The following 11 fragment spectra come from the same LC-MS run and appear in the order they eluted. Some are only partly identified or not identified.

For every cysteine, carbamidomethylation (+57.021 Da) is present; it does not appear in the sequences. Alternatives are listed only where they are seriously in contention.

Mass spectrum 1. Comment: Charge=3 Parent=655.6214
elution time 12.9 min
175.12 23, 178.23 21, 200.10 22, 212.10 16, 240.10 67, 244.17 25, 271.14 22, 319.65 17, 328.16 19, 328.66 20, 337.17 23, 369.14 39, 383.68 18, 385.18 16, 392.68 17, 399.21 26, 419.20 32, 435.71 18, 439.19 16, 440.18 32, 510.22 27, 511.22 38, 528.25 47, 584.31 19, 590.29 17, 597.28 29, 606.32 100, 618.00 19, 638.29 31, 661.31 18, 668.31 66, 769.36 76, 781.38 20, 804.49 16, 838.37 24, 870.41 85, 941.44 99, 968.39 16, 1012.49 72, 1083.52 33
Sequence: QQEAAQQAAATTAS[Phospho]EHSR [95%]
Formula: C74H122N27O34P
Peak assignments: y(1) at 175.12; y(3) at 399.21; y(8) at 968.39; b(5) at 528.25; y(5)-H3PO4 at 597.28; y(6)-H3PO4 at 668.31; y(7)-H3PO4 at 769.36; y(7)-H3PO4^2 at 385.18; y(8)-H3PO4 at 870.41; y(8)-H3PO4^2 at 435.71; y(9)-H3PO4 at 941.44; y(10)-H3PO4 at 1012.49; y(11)-H3PO4 at 1083.52; b(2)-NH3 at 240.10; b(3)-NH3 at 369.14; b(4)-H2O at 439.19; b(4)-NH3 at 440.18; b(5)-H2O at 510.22; b(5)-NH3 at 511.22; b(6)-H2O at 638.29; b(8)-NH3 at 838.37; AQ internal at 200.10; AAQ internal at 271.14; AQQ internal at 328.16

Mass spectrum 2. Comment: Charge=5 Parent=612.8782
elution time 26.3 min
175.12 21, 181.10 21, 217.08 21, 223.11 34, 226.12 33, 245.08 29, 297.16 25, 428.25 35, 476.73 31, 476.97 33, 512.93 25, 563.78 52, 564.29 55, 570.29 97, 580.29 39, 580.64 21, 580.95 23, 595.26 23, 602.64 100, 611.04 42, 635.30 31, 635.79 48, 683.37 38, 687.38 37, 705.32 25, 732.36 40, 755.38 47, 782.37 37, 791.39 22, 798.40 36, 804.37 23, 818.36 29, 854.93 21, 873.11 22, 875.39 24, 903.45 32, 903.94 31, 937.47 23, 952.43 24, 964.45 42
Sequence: KPDQTLDEDDPGAAPLKGS[Phospho]GTHMNDKDK [50%]; KPDQTLDEDDPGAAPLKGSGT[Phospho]HMNDKDK [40%]
The peaks do not settle the modification site.
Peak assignments (first sequence): y(14)^2 at 804.37; y(16)^2 at 875.39; y(18)^2 at 952.43; y(18)^3 at 635.30; b(5) at 570.29; b(6) at 683.37; b(7) at 798.40; y(14)-H3PO4^2 at 755.38; y(17)-H3PO4^2 at 854.93; y(18)-H3PO4^2 at 903.45; b(4)-H2O^2 at 226.12; PGAA internal at 297.16

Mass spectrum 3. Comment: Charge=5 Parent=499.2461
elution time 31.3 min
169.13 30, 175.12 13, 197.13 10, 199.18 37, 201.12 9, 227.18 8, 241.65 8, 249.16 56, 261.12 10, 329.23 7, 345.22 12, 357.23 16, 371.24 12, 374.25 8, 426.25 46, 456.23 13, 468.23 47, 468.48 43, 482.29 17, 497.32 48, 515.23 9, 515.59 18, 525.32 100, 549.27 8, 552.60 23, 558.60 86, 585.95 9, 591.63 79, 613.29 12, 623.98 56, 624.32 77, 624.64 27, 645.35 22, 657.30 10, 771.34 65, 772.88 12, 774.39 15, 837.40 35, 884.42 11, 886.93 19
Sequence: RTVS[Phospho]VPVEGRPHGEHEYHLGR [95%]
Formula: C104H163N36O34P
Peak assignments: y(1) at 175.12; y(3) at 345.22; y(4) at 482.29; y(4)^2 at 241.65; y(5) at 645.35; y(6) at 774.39; y(7)^2 at 456.23; y(9)^2 at 549.27; y(13)^2 at 772.88; y(13)^3 at 515.59; y(14)^2 at 837.40; y(14)^3 at 558.60; y(15)^2 at 886.93; y(15)^3 at 591.63; y(16)^3 at 623.98; b(3) at 357.23; b(4)-H3PO4 at 426.25; b(5)-H3PO4 at 525.32; a(3) at 329.23; VP-CO internal at 169.13; VP internal at 197.13; TV internal at 201.12; y(16)^3 13C at 624.32

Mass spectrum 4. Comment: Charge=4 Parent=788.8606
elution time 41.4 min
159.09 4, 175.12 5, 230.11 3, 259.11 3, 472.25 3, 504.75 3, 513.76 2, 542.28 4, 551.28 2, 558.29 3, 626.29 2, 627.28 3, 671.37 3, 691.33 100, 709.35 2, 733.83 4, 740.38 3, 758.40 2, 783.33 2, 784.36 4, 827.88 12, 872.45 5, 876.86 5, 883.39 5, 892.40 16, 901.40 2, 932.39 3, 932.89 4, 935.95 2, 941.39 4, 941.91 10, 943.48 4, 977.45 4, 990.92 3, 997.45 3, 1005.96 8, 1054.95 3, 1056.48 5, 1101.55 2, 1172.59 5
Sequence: KAEGATLSNATGAVESTSQAGDRGS[Phospho]VSSYDR [75%]; KAEGATLSNATGAVESTSQAGDRGSVS[Phospho]SYDR [10%]; KAEGATLSNATGAVESTSQAGDRGSVSS[Phospho]YDR [10%]
The peaks do not settle the modification site.
Peak assignments (first sequence): y(1) at 175.12; y(5) at 627.28; y(16)^2 at 876.86; y(17)^2 at 941.39; y(18)^2 at 990.92; y(20)^2 at 1054.95; b(6) at 558.29; b(7) at 671.37; b(8) at 758.40; b(9) at 872.45; b(10) at 943.48; b(10)^2 at 472.25; b(12) at 1101.55; b(12)^2 at 551.28; b(13) at 1172.59; y(9)-H3PO4^2 at 504.75; y(12)-H3PO4^2 at 626.29; y(14)-H3PO4^2 at 733.83; y(16)-H3PO4^2 at 827.88; y(17)-H3PO4^2 at 892.40; y(17)-H2O^2 at 932.39; y(18)-H3PO4^2 at 941.91; y(19)-H3PO4^2 at 977.45; y(20)-H3PO4^2 at 1005.96; y(21)-H3PO4^2 at 1056.48; b(11)-H2O^2 at 513.76; b(12)-H2O^2 at 542.28; parent-H2O^4 at 784.36; GAT internal at 230.11; y(17)-H2O^2 13C at 932.89

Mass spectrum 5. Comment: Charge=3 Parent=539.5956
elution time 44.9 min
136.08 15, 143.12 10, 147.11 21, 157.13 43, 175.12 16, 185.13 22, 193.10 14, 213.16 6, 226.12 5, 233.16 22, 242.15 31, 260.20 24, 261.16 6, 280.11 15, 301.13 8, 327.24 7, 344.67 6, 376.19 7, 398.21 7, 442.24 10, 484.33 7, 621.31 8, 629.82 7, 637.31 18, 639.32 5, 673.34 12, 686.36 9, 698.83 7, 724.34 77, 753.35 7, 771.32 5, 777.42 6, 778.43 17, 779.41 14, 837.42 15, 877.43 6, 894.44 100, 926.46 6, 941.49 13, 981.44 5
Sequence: FLNRSSQES[Phospho]LDIK [50%]; FLNRSS[Phospho]QESLDIK [20%]; FLNRS[Phospho]SQESLDIK [15%]
The peaks do not settle the modification site.
Peak assignments (first sequence): y(1) at 147.11; y(2) at 260.20; b(2) at 261.16; y(5)-H2O at 637.31; y(6)-H3PO4 at 686.36; y(8)-H2O at 981.44; y(11)-H3PO4^2 at 629.82; a(2) at 233.16
Another precursor seems to contribute: ALGLSNFNSR [z=2] - y(1) at 175.12; b(2) at 185.13; b(3) at 242.15; y(3) at 376.19; y(6) at 724.34; y(7) at 837.42; y(8) at 894.44

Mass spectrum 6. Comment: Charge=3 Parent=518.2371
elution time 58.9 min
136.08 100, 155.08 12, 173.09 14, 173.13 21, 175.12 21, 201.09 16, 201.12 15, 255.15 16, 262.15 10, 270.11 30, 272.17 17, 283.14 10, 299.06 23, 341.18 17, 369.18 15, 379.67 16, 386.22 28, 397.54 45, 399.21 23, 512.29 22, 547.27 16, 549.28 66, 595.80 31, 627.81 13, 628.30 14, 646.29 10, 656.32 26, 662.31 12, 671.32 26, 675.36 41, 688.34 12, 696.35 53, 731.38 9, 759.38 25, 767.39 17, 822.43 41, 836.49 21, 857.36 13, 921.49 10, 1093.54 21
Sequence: LSS[Phospho]RDFAFYNPR [98%]
Formula: C67H98N19O22P
Peak assignments: y(1) at 175.12; y(2) at 272.17; y(3) at 386.22; y(4) at 549.28; y(5) at 696.35; y(6) at 767.39; b(2) at 201.12; b(7) at 857.36; y(2)-NH3 at 255.15; y(10)-H3PO4^2 at 627.81; y(11)-H3PO4^2 at 671.32; b(6)-H3PO4 at 688.34; b(7)-H3PO4 at 759.38; a(2) at 173.13; imm. Y at 136.08

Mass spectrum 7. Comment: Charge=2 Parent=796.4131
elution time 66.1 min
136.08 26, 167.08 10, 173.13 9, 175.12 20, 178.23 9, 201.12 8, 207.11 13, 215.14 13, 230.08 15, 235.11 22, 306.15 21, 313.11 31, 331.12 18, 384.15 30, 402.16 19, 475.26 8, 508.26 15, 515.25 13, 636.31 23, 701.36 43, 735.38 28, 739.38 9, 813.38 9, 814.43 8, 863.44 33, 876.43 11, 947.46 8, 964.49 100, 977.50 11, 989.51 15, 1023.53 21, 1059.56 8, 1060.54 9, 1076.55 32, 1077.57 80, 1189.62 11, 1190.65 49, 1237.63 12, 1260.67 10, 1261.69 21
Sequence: DNTALLTQVQTTMR [99%]
Formula: C65H114N20O24S
Peak assignments: y(1) at 175.12; y(4) at 508.26; y(5) at 636.31; y(6) at 735.38; y(7) at 863.44; y(8) at 964.49; y(9) at 1077.57; y(10) at 1190.65; y(11) at 1261.69; b(2) at 230.08; b(3) at 331.12; b(4) at 402.16; b(5) at 515.25; y(8)-NH3 at 947.46; y(9)-H2O at 1059.56; y(9)-NH3 at 1060.54; b(3)-H2O at 313.11; b(4)-H2O at 384.15; LT internal at 215.14

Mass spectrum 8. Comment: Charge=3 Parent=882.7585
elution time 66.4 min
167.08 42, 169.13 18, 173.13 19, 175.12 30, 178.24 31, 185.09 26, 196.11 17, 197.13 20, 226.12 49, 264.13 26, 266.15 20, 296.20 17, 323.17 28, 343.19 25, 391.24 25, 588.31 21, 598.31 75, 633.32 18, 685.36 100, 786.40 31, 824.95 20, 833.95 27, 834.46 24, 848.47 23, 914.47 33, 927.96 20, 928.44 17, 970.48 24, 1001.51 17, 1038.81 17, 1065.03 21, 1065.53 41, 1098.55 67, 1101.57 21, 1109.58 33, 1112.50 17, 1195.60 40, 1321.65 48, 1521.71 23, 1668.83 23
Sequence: GGGASSPAPVVFTVGS[Phospho]PPSGATPPQSTR [85%]
Formula: C111H177N32O41P
Peak assignments: y(1) at 175.12; y(5) at 588.31; y(6) at 685.36; y(6)^2 at 343.19; y(7) at 786.40; y(9) at 914.47; y(10) at 1001.51; y(11) at 1098.55; y(12) at 1195.60; y(12)^2 at 598.31; y(14)-H3PO4 at 1321.65; y(17)-H3PO4 at 1668.83; SP-H2O internal at 167.08; PV-CO internal at 169.13; SP internal at 185.09; PV internal at 197.13; PQ internal at 226.12; PAP internal at 266.15; PVV internal at 296.20; PPQ internal at 323.17

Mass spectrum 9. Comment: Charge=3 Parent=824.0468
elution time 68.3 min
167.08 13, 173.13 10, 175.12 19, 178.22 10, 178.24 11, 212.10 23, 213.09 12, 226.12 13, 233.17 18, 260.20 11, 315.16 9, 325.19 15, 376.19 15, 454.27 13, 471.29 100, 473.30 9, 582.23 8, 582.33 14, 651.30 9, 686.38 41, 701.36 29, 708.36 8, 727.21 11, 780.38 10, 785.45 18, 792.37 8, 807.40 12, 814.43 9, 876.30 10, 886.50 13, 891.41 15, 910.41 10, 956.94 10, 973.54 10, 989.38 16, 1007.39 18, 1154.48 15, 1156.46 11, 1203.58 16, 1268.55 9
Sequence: KY[Phospho]SSCSTIFLDDSTVSQPNLK [60%]; KYSS[Phospho]CSTIFLDDSTVSQPNLK [10%]; KYS[Phospho]SCSTIFLDDSTVSQPNLK [10%]; KYSSCS[Phospho]TIFLDDSTVSQPNLK [5%]
The peaks do not settle the modification site.
Peak assignments (first sequence): y(2) at 260.20; y(4) at 471.29; y(6) at 686.38; y(7) at 785.45; y(8) at 886.50; y(9) at 973.54; y(11) at 1203.58; b(8) at 1007.39; y(4)-NH3 at 454.27; b(7)-H2O at 876.30; b(8)-H2O at 989.38; PN internal at 212.10; QP internal at 226.12; VSQ internal at 315.16; PNL internal at 325.19; FLD internal at 376.19

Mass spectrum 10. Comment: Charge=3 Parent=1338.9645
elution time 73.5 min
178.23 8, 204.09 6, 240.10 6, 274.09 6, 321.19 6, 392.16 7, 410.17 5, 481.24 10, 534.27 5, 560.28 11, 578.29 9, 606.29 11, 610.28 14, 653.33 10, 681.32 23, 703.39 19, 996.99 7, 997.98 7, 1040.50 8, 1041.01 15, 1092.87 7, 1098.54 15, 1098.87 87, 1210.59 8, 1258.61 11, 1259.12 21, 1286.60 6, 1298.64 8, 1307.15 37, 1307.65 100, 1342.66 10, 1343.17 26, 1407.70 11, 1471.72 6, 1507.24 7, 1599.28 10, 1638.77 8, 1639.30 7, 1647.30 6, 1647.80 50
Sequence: EQTS[Phospho]PVPPSAQEAPPPLESPRPPGPPATSGCDLAGTWR [50%]; EQT[Phospho]SPVPPSAQEAPPPLESPRPPGPPATSGCDLAGTWR [5%]
The peaks do not settle the modification site.
Peak assignments (first sequence): y(6) at 703.39; y(19)^2 at 996.99; y(20)^2 at 1040.50; y(24)^2 at 1258.61; y(25)^2 at 1307.15; y(26)^2 at 1342.66; y(32)^2 at 1647.30; y(25)-NH3^2 at 1298.64; b(2)-H2O at 240.10; y(20)^2 13C at 1041.01; y(24)^2 13C at 1259.12; y(25)^2 13C at 1307.65; y(26)^2 13C at 1343.17

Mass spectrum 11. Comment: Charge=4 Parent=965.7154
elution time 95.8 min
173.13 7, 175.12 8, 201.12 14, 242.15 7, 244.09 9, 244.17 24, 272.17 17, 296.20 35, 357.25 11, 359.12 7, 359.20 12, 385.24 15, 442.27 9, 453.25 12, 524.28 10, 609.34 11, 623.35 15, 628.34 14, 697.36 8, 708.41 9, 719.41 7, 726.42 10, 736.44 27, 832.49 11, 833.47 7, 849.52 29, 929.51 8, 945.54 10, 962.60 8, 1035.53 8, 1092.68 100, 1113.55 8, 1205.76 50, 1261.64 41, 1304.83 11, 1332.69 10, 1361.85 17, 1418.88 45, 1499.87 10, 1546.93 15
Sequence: LSLQLPILHHAYLPSIGGVDASCVS[Phospho]PCVS[Phospho]PTASPR [40%]; LSLQLPILHHAYLPS[Phospho]IGGVDASCVSPCVS[Phospho]PTASPR [10%]
The peaks do not settle the modification site.
Peak assignments (first sequence): y(1) at 175.12; y(2) at 272.17; y(3) at 359.20; y(6) at 628.34; b(2) at 201.12; b(4) at 442.27; b(13) at 1499.87; y(7)-H3PO4 at 697.36; b(3)-H2O at 296.20; b(15)-H2O^2 at 833.47; a(2) at 173.13

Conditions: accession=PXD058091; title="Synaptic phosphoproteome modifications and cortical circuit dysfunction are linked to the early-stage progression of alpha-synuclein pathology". organism=Mus musculus. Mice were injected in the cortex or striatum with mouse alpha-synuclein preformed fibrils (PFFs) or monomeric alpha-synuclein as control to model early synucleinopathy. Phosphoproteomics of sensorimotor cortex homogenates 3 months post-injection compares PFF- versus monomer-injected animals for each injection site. Experimental condition: strain: C57; material: sensorimotor cortex homogenate; treatment: alpha-synuclein preformed fibrils; time: 3 months post-injection; extract: phosphopeptide enrichment (PolyMAC). Protein digestion was performed with trypsin. Fragmentation was carried out by HCD, with Orbitrap Fusion Lumos as the instrument.